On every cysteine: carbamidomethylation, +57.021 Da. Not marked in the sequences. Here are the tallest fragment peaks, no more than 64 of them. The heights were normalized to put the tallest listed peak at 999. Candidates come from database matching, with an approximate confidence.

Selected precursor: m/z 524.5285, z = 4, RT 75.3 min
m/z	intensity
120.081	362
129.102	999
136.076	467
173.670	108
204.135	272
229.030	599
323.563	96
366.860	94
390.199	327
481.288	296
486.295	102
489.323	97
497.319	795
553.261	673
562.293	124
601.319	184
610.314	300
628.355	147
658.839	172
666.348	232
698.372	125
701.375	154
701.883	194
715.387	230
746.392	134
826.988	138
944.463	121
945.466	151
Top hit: KTIEDEDLKFPLIYGEGK - 90%
Modifications: none; Calculated mass: 2094.0885 Da; Precursor error: -1.7 ppm; Intensity explained: 58%; Bond coverage: 7 of 17; Organism: Homo sapiens; Observed mass: 2094.085 Da
Peak annotations: 204.14 = y2; 390.20 = y4; 553.26 = y5; 666.35 = y6; 944.46 = b8; 610.31 = b10(2+); 658.84 = b11(2+); 715.39 = b12(2+); 129.10 = y1-H2O; 746.39 = y13-NH3(2+); 601.32 = b10-H2O(2+); 120.08 = imm. F; 136.08 = imm. Y

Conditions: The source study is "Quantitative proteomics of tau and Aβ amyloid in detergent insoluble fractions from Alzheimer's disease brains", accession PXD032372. Sampled organism(s): Homo sapiens. Experimental condition: material: frontal cortex; clinical group: Alzheimer's disease. The proteins were cleaved with Lys-N. The mass spectrometer used was Orbitrap Eclipse, with HCD as the fragmentation method.